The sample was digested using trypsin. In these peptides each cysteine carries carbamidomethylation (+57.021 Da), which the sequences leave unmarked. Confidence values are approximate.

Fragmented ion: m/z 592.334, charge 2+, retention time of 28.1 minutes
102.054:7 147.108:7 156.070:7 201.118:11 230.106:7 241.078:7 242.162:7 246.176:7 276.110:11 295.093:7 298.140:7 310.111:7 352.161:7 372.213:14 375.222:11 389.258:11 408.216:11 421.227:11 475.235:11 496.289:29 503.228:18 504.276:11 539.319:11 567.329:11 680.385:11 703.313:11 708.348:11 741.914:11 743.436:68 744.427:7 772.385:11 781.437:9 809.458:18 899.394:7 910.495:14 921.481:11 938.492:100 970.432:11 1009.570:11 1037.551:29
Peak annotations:
- 147.11: y1
- 246.18: y2
- 375.22: y3
- 504.28: y4
- 496.29: b4
- 567.33: b5
- 680.39: b6
- 809.46: b7
- 938.49: b8
- 1037.55: b9
- 1009.57: y9-H2O
- 921.48: b8-NH3
- 910.50: a8
- 298.14: int PEA
- 102.05: imm(E)
Likeliest peptide: RLPEAIEEVK [very high]
Calculated monoisotopic mass: 1182.6608 Da; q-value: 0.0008; Precursor neutral mass: 1182.653 Da; Order not fixed by the main ion series: R1-E4